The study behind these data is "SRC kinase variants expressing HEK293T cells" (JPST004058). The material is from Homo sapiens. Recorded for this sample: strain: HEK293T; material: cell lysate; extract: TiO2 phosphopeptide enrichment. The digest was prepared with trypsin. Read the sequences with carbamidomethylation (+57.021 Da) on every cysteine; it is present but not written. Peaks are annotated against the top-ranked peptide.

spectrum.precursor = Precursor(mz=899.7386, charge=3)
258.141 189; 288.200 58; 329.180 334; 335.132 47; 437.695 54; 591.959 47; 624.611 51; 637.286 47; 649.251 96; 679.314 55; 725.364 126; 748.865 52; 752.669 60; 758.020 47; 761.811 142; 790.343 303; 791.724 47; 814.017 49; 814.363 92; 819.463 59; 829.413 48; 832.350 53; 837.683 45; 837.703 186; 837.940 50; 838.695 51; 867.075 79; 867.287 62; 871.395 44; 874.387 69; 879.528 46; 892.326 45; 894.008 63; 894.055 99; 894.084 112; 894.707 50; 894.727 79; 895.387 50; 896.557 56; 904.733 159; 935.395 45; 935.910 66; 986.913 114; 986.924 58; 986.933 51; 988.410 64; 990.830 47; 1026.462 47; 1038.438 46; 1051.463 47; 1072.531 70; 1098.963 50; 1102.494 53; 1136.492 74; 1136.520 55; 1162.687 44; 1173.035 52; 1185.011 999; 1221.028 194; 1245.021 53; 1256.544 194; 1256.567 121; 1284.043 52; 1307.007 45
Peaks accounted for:
ion	m/z
b_3	258.141
b_4	329.180
y_7(2+)	437.695
y_10(2+)	649.251
b_8	725.364
y_12(2+)	761.811
y_21(3+)	814.017
y_22(3+)	837.703
parent-H3PO4(3+)	867.075
y_7	874.387
parent-NH3(3+)	894.055
y_16(2+)	986.924
y_18-H2O(2+)	1098.963
y_19(2+)	1136.492
y_20(2+)	1185.011
Sequence: SVAAPGNQPQPQPQQQS(ph)PEDDDRK
Conf.: 90%
Modified residues: phosphorylation on S17
Formula: C107H170N35O45P
Theoretical neutral mass: 2696.1828 Da
Matched intensity: 43%
Species: Homo sapiens
Neutral mass: 2696.194 Da
Order not shown by the fragments: S1-V2, G6-Q8, P9-Q12, P13-Q14, Q15-S17, P18-K24